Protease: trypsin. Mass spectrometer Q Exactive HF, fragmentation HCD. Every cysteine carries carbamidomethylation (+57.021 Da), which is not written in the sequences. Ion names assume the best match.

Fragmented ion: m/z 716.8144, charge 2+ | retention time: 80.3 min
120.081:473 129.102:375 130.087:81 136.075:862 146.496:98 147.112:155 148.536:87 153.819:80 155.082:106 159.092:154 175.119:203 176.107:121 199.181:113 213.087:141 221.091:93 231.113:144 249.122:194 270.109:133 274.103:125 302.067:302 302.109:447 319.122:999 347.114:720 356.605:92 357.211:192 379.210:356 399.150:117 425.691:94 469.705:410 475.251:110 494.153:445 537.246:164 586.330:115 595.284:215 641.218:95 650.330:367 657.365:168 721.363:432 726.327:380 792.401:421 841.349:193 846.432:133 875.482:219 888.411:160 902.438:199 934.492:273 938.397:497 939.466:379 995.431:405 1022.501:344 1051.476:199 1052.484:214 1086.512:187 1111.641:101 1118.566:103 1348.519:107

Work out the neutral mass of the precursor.
Using (m/z − 1.00728) × 2, the mass is 1431.614 Da.

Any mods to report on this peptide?
Yep: oxidation on M3 and oxidation on M10.

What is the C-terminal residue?
Arginine, symbol R.

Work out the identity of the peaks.
175.119 y1 +R; 537.246 y4 +NTM(+15.99); 650.330 y5 +L; 721.363 y6 +A; 792.401 y7 +A; 939.466 y8 +F; 1086.512 y9 +M(+15.99); 347.114 b2 +CW; 494.153 b3 +M(+15.99); 641.218 b4 +F; 586.330 y5-CH4SO; 657.365 y6-CH4SO; 1022.501 y9-CH4SO; 319.122 a2; 120.081 imm F; 159.092 imm W

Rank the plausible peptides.
#1 CWM(+15.99)FAALNTM(+15.99)R - confident, 99%

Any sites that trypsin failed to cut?
It has none.

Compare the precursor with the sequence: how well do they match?
+3.1 ppm, based on a calculated m/z of 716.8122.

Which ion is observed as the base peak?
The ion a2 gives the peak at m/z 319.122; it corresponds to the first 2 residues (CW), charge 1+, minus CO.